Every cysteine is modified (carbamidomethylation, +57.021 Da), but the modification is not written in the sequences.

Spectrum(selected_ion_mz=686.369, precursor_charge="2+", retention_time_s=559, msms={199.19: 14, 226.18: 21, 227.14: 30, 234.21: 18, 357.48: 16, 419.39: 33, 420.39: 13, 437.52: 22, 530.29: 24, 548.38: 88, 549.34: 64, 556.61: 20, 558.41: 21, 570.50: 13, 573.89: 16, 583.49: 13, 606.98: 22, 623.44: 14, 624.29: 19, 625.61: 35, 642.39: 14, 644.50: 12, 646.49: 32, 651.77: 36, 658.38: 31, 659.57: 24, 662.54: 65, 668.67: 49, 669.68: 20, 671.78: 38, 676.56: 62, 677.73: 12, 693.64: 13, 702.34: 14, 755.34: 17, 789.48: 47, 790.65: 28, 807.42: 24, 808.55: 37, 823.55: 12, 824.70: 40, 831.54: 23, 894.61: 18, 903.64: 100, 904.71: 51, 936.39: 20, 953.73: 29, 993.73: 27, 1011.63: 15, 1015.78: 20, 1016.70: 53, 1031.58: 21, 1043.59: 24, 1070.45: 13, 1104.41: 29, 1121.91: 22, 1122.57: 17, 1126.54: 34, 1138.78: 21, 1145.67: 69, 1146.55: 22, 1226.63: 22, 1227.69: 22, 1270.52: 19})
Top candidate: ILNQNLQEGQSK, very strong, 99%
Chemical formula: C57H98N18O21
Theoretical neutral mass: 1370.7154 Da
Explained intensity: 40%
Bonds covered: 8 of 11
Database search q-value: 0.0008
Order not fixed by the main ion series: G9-Q10, S11-K12
Identified fragments: 903.64 y8, 548.38 y5, 1145.67 y10, 676.56 y6, 904.71 y8 iso1, 789.48 y7, 824.70 b7, 419.39 y4, 227.14 b2, 953.73 b8, 790.65 y7 iso1, 993.73 b9-17, 1146.55 y10 iso1, 1031.58 y9, 1138.78 b10, 234.21 y2, 199.19 a2, 583.49 b5, 420.39 y4 iso1

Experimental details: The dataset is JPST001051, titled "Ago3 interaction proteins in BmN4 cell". The sample was sourced from Bombyx mori. Conditions of this sample: strain: BmN4; material: cell lysate; extract: anti-Ago3 immunoprecipitate. Peptides were generated by digestion with trypsin. For these measurements the instrument was LTQ Orbitrap Velos and fragmentation was done by CID. Expect fragment mass errors of up to 0.5 m/z.